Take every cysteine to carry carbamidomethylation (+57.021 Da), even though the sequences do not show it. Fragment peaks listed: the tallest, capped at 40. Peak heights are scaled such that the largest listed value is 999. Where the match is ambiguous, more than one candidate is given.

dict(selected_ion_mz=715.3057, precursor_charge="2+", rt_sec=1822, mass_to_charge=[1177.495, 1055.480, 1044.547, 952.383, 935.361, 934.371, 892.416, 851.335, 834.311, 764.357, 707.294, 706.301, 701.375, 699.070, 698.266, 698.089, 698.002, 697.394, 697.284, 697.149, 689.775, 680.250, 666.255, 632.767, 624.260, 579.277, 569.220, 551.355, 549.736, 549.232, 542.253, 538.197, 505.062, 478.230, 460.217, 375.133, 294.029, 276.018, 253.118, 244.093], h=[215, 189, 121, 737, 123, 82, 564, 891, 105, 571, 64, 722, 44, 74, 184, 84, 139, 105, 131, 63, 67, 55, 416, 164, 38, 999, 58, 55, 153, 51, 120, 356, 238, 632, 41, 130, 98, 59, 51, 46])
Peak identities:
* 253.118 = y2 +SF
* 478.230 = y4 +PQ
* 579.277 = y5 +T
* 764.357 = y7 +GQ
* 892.416 = y8 +Q
* 1055.480 = y9 +Y
* 244.093 = b2 +NE
* 375.133 = b3 +M
* 538.197 = b4 +Y
* 666.255 = b5 +Q
* 851.335 = b7 +GQ
* 952.383 = b8 +T
* 1177.495 = b10 +PQ
* 460.217 = y4-H2O
* 834.311 = b7-NH3
* 934.371 = b8-H2O
* 935.361 = b8-NH3
* 706.301 = p-H2O^2
Likeliest peptide: NEMYQGQTPQSF
Probability correct: 0.99
Modified residues: none
Elemental formula: C61H88N16O22S
Monoisotopic mass: 1428.5980 Da
Precursor mass error: -0.8 ppm
Matched intensity: 76%
Measured neutral mass: 1428.597 Da
Cleavage: one end was not made by the enzyme
Order taken from the database: N1-E2, G6-Q7, P9-Q10, S11-F12

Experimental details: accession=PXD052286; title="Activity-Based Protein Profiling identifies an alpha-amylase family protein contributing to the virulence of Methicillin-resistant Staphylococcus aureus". The origin of the sample is Staphylococcus aureus. The proteins were cleaved with trypsin. Fragment spectra were generated by CID and measured on LTQ Orbitrap.